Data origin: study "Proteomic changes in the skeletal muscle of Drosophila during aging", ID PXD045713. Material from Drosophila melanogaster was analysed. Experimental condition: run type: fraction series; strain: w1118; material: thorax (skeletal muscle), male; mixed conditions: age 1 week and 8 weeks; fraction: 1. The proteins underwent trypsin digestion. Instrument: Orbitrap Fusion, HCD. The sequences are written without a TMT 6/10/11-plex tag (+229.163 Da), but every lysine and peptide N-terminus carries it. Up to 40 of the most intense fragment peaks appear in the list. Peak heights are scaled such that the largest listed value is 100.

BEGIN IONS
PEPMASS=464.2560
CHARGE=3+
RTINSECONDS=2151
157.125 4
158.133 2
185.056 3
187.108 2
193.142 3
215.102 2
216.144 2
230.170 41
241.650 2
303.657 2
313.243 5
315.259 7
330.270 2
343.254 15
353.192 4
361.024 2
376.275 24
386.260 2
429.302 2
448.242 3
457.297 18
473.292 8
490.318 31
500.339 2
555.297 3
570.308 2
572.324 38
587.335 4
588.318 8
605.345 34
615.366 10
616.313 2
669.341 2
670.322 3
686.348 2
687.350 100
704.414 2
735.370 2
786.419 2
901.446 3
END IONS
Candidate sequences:
- INDDVDNK [very high, 99%]
Calculated monoisotopic mass: 1389.7506 Da
Explained intensity: 87%
Backbone bonds with an ion: 7 of 7
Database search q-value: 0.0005
Protein: Vesicle-fusing ATPase 1 (comt, P46461)
Protein's organism: Drosophila melanogaster
Peak assignments:
187.108 → int. DV-CO
215.102 → int. DV
230.170 → tag ion
315.259 → a(1)
343.254 → b(1)
376.275 → y(1)
429.302 → a(2)
457.297 → b(2)
473.292 → y(2)-NH3
490.318 → y(2)
555.297 → b(3)-NH3
572.324 → b(3)
587.335 → y(3)-H2O
588.318 → y(3)-NH3
605.345 → y(3)
669.341 → b(4)-H2O
670.322 → b(4)-NH3
687.350 → b(4)
704.414 → y(4)
786.419 → b(5)
901.446 → b(6)